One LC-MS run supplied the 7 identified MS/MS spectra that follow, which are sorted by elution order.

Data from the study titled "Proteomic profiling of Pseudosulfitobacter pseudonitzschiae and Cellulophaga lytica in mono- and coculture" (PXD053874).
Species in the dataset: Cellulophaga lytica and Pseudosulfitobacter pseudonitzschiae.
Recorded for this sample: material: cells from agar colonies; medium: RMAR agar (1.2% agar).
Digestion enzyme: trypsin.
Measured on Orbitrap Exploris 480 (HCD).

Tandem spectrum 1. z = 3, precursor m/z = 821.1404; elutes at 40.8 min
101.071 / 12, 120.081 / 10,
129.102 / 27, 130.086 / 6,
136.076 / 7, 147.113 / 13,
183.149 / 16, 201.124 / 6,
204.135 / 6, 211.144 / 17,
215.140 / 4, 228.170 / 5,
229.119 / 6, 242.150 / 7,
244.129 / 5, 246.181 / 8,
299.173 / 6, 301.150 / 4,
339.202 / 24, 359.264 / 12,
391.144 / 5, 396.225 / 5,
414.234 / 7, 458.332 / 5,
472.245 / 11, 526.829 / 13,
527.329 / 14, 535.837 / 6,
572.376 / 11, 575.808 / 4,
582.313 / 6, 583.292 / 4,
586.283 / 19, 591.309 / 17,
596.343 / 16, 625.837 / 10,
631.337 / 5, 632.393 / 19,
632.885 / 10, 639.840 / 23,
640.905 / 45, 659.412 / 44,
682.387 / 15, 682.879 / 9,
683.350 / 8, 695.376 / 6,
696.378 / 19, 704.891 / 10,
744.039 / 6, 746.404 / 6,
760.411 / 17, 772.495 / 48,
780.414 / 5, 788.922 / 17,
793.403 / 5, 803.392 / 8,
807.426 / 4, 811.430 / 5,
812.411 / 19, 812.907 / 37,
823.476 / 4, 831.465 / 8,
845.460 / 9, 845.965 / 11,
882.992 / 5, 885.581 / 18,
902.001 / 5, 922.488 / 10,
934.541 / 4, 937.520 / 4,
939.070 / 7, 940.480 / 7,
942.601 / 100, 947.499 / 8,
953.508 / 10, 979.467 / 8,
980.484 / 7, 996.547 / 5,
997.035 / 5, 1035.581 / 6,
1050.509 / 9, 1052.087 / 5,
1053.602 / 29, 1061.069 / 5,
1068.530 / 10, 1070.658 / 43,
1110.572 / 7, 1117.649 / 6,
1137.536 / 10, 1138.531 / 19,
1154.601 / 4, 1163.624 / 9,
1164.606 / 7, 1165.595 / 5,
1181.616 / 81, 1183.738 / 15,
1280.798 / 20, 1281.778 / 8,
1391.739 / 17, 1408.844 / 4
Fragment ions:
147.113: y1+
246.181: y2+
359.264: y3+
458.332: y4+
572.376: y5+
659.412: y6+
772.495: y7+
885.581: y8+
942.601: y9+
1070.658: y10+
535.837: y10++
1183.738: y11+
1280.798: y12+
640.905: y12++
1408.844: y14+
229.119: b2+
472.245: b4+
586.283: b5+
811.430: b7+
940.480: b8+
1110.572: b10+
1181.616: b11+
591.309: b11++
639.840: b12++
1391.739: b13+
696.378: b13++
760.411: b14++
788.922: b15++
845.460: b16++
902.001: b17++
1052.087: b20++
129.102: y1-H2O+
130.086: y1-NH3+
228.170: y2-H2O+
526.829: y10-H2O++
527.329: y10-NH3++
632.393: y12-NH3++
339.202: b3-H2O+
1163.624: b11-H2O+
1164.606: b11-NH3+
582.313: b11-H2O++
631.337: b12-NH3++
780.414: b15-NH3++
201.124: a2+
183.149: int. PL-CO
211.144: int. PL
242.150: int. LQ
244.129: int. DK
299.173: int. LQG
301.150: int. SNV
396.225: int. PLQG
414.234: int. LSNV
596.343: int. PKEIGA
101.071: imm. Q
845.965: b16++ iso1
Putative peptide: IDKDNPKEIGAPLQGLLSNVLVK
P(correct): 99%
Competing matches: none
Mods: none
Elemental formula: C110H189N29O34
Monoisotopic mass: 2460.3952 Da
Error: +1.7 ppm

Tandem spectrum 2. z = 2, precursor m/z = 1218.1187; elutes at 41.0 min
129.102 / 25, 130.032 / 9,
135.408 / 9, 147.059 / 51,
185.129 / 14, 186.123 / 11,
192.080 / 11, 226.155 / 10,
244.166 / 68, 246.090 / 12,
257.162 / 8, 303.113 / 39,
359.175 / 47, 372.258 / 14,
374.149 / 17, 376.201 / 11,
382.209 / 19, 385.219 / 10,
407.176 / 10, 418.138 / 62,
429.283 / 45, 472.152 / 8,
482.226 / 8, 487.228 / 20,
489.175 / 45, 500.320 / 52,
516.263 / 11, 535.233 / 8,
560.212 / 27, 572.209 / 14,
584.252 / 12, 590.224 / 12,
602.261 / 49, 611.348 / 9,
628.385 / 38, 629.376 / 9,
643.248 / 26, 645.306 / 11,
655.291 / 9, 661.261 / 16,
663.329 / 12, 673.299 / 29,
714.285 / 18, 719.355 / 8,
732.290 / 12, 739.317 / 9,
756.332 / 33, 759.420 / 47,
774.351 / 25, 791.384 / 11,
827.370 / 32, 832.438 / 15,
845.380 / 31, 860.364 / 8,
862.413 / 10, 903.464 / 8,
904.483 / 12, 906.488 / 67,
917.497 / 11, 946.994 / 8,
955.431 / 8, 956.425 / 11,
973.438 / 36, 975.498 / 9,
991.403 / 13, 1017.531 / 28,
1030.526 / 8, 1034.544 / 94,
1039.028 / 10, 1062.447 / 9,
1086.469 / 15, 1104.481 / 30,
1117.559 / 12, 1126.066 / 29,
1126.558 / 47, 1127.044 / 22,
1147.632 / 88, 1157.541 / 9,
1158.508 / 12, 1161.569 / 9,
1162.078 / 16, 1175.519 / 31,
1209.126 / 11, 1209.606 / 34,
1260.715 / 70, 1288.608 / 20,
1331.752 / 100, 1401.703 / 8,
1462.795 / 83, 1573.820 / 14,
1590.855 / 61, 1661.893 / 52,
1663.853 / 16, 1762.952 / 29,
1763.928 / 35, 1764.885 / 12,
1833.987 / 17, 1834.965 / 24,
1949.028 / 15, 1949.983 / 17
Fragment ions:
244.166: y2+
372.258: y3+
429.283: y4+
500.320: y5+
628.385: y6+
759.420: y7+
906.488: y8+
1034.544: y9+
1147.632: y10+
1260.715: y11+
1331.752: y12+
1462.795: y13+
1590.855: y14+
1661.893: y15+
1762.952: y16+
1833.987: y17+
917.497: y17++
1039.028: y19++
1126.066: y20++
1161.569: y21++
185.129: b2+
359.175: b3+
487.228: b4+
602.261: b5+
673.299: b6+
774.351: b7+
845.380: b8+
973.438: b9+
1104.481: b10+
1175.519: b11+
1288.608: b12+
1401.703: b13+
129.102: y1-H2O+
226.155: y2-H2O+
611.348: y6-NH3+
1017.531: y9-NH3+
1573.820: y14-NH3+
1030.526: y19-NH3++
584.252: b5-H2O+
655.291: b6-H2O+
756.332: b7-H2O+
827.370: b8-H2O+
955.431: b9-H2O+
956.425: b9-NH3+
1086.469: b10-H2O+
1158.508: b11-NH3+
645.306: a6+
1209.126: precursor-H2O++
1209.606: precursor-NH3++
186.123: int. GK
246.090: int. AC[+71.0371]
257.162: int. AGK
303.113: int. C[+71.0371]Q
374.149: int. AC[+71.0371]Q
385.219: int. QAGK
407.176: int. QFM
418.138: int. C[+71.0371]QD
489.175: int. AC[+71.0371]QD
535.233: int. QFMQ
1126.558: y20++ iso1
1162.078: y21++ iso1
Putative peptide: IAC[+71.0371]QDATAQMALLQFMQAGKPK
P(correct): 90%
Competing matches: none

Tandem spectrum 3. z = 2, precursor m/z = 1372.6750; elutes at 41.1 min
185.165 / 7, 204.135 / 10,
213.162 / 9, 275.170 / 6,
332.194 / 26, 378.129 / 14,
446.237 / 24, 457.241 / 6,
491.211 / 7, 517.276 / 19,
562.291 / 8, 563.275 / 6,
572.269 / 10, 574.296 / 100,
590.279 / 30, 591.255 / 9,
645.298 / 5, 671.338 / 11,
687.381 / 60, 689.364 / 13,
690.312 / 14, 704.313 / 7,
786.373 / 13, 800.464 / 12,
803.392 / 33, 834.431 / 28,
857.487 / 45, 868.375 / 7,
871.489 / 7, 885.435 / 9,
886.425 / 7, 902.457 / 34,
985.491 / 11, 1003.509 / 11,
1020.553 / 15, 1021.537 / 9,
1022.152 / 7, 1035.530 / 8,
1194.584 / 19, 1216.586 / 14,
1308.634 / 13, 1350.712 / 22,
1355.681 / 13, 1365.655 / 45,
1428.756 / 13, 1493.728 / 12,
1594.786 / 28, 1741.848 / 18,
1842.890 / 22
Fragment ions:
204.135: y2+
275.170: y3+
332.194: y4+
446.237: y5+
517.276: y6+
574.296: y7+
687.381: y8+
800.464: y9+
857.487: y10+
1020.553: y11+
1194.584: y12+
1308.634: y13+
1365.655: y14+
1493.728: y15+
1594.786: y16+
1741.848: y17+
1842.890: y18+
213.162: b2+
590.279: b5+
803.392: b7+
902.457: b8+
1003.509: b9+
457.241: b4-H2O+
572.269: b5-H2O+
671.338: b6-H2O+
786.373: b7-NH3+
885.435: b8-NH3+
985.491: b9-H2O+
185.165: a2+
562.291: a5+
378.129: int. FDD
491.211: int. LFDD
Putative peptide: VLFDDVNVTFTQGNC[+71.0371]YGIIGANGAGK
P(correct): 90%
Competing matches: none

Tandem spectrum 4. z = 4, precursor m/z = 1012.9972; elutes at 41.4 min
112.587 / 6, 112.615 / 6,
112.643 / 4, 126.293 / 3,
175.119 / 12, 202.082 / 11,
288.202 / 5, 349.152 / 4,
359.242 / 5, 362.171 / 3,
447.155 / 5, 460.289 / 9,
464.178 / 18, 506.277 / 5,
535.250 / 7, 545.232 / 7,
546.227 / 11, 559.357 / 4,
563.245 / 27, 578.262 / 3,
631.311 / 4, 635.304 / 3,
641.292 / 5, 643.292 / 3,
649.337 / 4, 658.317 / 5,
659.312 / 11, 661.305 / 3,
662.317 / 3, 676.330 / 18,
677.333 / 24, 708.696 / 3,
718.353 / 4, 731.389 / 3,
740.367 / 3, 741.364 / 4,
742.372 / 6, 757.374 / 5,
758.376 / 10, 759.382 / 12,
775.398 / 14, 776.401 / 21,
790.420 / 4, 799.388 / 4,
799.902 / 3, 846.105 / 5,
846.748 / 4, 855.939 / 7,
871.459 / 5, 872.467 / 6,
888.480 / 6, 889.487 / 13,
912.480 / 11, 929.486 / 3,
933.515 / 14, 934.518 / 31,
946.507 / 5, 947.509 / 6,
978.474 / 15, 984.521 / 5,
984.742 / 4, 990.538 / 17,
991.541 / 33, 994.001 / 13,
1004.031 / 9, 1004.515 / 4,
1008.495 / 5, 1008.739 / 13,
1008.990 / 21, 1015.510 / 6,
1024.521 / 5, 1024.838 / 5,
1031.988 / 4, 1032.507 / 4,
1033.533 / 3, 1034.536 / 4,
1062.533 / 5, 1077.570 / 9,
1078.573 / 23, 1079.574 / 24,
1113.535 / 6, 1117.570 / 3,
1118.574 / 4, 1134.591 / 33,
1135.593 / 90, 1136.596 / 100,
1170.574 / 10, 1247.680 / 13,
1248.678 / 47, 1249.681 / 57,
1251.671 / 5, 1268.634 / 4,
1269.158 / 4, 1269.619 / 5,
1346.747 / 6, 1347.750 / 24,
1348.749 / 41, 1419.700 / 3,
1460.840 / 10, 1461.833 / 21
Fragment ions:
175.119: y1+
506.277: y4+
718.353: y6+
978.474: y8+
1269.619: y11+
635.304: y11++
799.388: y15++
855.939: y16++
912.480: y17++
994.001: y18++
1062.533: y19++
708.696: y19+++
742.372: y20+++
1170.574: y21++
1268.634: y23++
846.105: y23+++
1031.988: b18++
1113.535: b19++
1024.521: b28+++
578.262: b10-NH3++
1008.495: precursor-H2O++++
1008.739: precursor-NH3++++
1008.990: precursor-NH3++++ iso1
Putative peptide: DATNEAIRDWINNPVDTHYIIGSAIGPHPYPDMVTR
P(correct): 90%
Competing matches: none
Mods: none
Elemental formula: C179H270N50O56S
Monoisotopic mass: 4047.9537 Da
Error: +1.5 ppm

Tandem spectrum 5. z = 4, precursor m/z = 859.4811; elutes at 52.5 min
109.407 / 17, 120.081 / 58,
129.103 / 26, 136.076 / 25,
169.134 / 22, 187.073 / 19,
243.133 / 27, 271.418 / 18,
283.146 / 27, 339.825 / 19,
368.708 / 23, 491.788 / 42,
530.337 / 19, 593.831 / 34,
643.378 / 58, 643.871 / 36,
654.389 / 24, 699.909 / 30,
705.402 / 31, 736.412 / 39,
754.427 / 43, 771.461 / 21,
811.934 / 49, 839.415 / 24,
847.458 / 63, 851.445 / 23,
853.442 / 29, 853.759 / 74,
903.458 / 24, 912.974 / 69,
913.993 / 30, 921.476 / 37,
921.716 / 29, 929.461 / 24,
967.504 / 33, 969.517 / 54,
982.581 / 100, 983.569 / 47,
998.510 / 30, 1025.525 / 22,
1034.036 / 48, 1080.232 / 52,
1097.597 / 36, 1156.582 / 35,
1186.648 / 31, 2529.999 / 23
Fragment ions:
530.337: y4+
771.461: y6+
982.581: y8+
491.788: y8++
1097.597: y9+
1186.648: b12+
593.831: b12++
643.378: b13++
699.909: b14++
983.569: b19++
129.103: a2+
Putative peptide: VGLAAALLHNPEVLILDEPTTGLDPNQLLEIR
P(correct): 90%
Competing matches: none
Mods: none
Elemental formula: C154H256N40O48
Monoisotopic mass: 3433.8821 Da
Error: +3.8 ppm

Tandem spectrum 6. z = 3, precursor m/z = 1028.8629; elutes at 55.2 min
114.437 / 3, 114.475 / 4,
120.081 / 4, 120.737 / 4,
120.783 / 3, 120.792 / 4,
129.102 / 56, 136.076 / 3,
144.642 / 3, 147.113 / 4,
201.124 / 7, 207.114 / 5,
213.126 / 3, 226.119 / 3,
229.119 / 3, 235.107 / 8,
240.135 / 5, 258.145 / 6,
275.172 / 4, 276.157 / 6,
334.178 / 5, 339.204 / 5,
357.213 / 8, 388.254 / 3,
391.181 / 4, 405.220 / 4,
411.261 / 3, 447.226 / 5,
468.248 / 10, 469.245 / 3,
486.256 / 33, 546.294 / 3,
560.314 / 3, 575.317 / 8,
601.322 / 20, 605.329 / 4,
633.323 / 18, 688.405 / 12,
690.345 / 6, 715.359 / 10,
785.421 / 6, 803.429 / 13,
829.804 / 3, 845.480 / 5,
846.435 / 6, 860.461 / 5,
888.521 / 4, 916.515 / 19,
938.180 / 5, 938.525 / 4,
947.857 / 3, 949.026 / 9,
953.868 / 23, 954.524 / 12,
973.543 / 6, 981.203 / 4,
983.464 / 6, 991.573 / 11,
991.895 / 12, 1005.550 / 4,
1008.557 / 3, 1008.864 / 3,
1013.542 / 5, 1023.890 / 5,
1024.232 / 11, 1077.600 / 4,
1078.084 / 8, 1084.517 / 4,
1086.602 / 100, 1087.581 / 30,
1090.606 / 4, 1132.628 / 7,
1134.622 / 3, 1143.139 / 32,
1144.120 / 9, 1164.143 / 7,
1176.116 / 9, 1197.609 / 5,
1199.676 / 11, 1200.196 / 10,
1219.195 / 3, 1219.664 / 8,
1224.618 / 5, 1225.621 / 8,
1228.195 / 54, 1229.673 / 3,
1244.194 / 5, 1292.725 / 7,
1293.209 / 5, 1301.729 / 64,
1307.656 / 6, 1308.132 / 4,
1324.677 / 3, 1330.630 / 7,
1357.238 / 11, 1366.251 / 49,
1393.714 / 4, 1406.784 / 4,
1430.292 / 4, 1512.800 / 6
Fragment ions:
147.113: y1+
275.172: y2+
388.254: y3+
845.480: y7+
1224.618: y10+
235.107: b2+
334.178: b3+
129.102: y1-H2O+
258.145: y2-NH3+
546.294: y9-H2O++
207.114: a2+
136.076: imm. Y
Putative peptide: AYVSNPSILILDEATSSVDTYSEQLIQK
P(correct): 90%
Competing matches: none
Mods: none
Elemental formula: C136H218N32O49
Monoisotopic mass: 3083.5550 Da
Error: +3.8 ppm

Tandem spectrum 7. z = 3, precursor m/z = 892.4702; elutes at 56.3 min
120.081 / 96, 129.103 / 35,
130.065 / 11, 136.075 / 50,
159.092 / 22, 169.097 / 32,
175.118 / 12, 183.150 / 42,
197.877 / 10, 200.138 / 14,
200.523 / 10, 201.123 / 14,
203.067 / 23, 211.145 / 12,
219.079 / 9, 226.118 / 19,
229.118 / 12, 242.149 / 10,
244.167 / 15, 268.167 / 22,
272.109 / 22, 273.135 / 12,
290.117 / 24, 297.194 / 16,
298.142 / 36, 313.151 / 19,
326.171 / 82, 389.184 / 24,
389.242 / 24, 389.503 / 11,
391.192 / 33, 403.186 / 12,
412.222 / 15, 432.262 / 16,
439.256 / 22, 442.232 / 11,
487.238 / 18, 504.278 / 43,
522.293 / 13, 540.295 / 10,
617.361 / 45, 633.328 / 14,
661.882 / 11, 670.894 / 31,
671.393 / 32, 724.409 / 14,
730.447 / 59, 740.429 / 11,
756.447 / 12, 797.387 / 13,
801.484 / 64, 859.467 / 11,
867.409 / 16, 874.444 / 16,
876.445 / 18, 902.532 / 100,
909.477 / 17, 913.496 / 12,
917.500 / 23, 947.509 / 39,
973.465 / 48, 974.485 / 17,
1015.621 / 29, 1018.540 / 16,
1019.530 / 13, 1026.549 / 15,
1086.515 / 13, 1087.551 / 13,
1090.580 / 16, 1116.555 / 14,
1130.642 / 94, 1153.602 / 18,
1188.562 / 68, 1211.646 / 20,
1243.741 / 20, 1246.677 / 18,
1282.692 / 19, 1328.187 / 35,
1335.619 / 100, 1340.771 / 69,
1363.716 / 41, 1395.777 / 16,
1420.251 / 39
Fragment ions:
175.118: y1+
391.192: y3+
504.278: y4+
617.361: y5+
730.447: y6+
801.484: y7+
902.532: y8+
1015.621: y9+
1130.642: y10+
1243.741: y11+
1340.771: y12+
670.894: y12++
200.138: b2+
867.409: b7+
1188.562: b10+
1335.619: b11+
973.465: b17++
661.882: y12-H2O++
183.150: int. PI-CO
201.123: int. LS
211.145: int. PI
229.118: int. ID
326.171: int. PID
439.256: int. PIDL
120.081: imm. F
136.075: imm. Y
671.393: y12++ iso1
Putative peptide: KAFELYDTYGFPIDLTALILSER
P(correct): 99%
Competing matches: none
Mods: none
Elemental formula: C126H191N27O37
Monoisotopic mass: 2674.3894 Da
Error: -0.2 ppm